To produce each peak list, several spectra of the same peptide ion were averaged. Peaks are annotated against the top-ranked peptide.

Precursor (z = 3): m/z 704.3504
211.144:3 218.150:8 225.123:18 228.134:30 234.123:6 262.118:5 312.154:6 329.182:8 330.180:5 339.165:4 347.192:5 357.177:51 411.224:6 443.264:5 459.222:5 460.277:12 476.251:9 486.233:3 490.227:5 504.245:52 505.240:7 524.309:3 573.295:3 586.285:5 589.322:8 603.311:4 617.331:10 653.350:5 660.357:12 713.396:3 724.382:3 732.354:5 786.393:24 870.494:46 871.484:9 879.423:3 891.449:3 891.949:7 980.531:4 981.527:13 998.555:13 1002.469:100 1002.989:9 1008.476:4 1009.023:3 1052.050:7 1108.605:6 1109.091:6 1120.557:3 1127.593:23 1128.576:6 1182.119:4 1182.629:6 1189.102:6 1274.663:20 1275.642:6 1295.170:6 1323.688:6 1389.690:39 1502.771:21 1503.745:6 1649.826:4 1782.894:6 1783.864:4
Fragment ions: 218.15 -> y2 | 347.19 -> y3 | 460.28 -> y4 | 589.32 -> y5 | 660.36 -> y6 | 870.49 -> y8 | 998.56 -> y9 | 1127.59 -> y10 | 1274.66 -> y11 | 1389.69 -> y12 | 1502.77 -> y13 | 329.18 -> y3-H2O | 981.53 -> y9-NH3 | 411.22 -> int(PIAE) | 490.23 -> int(NFLD) | 524.31 -> int(PIAEL) | 653.35 -> int(PIAELE) | 871.48 -> y8 iso1
Peptide: M(ox)SLNFLDFEQPIAELEAK
Est. probability: 99%
PTMs: oxidation on M1
Monoisotopic mass: 2110.0293 Da
Matched intensity: 35%
From protein: Acetyl-coenzyme A carboxylase carboxyl transferase subunit alpha (accA, P0ABD5)
Position in protein: 1-18
Stretches of unproven order: M1-F5, P11-I12, A17-K18

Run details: Derived from Escherichia coli. The peptide ions were fragmented by HCD.